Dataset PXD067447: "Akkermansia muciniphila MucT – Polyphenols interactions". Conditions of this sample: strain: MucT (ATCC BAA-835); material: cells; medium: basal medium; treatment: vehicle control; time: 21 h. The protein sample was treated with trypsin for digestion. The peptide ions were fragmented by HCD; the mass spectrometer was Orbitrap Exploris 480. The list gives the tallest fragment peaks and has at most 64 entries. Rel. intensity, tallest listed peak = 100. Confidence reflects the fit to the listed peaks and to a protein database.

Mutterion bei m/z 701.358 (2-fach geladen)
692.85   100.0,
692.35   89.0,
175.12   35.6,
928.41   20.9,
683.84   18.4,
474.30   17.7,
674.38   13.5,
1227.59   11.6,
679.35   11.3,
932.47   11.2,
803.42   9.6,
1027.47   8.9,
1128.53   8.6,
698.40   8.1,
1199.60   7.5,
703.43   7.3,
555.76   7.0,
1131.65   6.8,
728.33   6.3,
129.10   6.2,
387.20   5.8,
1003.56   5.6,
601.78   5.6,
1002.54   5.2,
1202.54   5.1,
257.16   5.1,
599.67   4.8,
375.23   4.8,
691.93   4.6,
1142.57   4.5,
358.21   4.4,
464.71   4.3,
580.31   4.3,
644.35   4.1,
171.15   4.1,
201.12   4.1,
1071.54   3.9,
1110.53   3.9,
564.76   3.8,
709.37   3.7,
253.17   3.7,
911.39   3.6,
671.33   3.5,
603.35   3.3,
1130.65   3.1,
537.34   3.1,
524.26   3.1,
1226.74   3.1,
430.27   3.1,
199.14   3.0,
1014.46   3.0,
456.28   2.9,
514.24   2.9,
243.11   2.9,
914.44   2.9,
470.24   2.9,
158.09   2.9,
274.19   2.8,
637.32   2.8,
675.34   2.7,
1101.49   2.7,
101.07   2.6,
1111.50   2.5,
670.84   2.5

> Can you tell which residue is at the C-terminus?
Arginine, written R.

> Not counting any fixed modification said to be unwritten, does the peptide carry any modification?
None to report.

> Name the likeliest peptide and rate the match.
* QNAREEAEVTVR | secure

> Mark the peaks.
101.07 [a1], 158.09 [y1-NH3], 175.12 [y1], 201.12 [VT internal], 243.11 [b2], 257.16 [y2-NH3], 274.19 [y2], 358.21 [y3-NH3], 375.23 [y3], 464.71 [b8^2], 470.24 [b4], 474.30 [y4], 514.24 [b9^2], 555.76 [b10-H2O^2], 564.76 [b10^2], 580.31 [y10^2], 603.35 [y5], 637.32 [y11^2], 674.38 [y6], 692.35 [p-H2O^2], 692.85 [p-NH3^2], 728.33 [b6], 803.42 [y7], 911.39 [b8-NH3], 914.44 [y8-H2O], 928.41 [b8], 932.47 [y8], 1027.47 [b9], 1071.54 [y9-NH3], 1110.53 [b10-H2O], 1111.50 [b10-NH3], 1128.53 [b10], 1142.57 [y10-NH3], 1199.60 [a11], 1227.59 [b11]

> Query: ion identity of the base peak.
The peak at m/z 692.85 is assigned to p-NH3^2, which represents the whole peptide after loss of ammonia.

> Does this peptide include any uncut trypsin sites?
Count: 1. Location: after R4.

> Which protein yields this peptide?
Uncharacterized protein (Amuc_1473, B2UL22), residues 141 to 152.

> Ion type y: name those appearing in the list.
y1, y2, y3, y4, y5, y6, y7, y8, y10 and y11.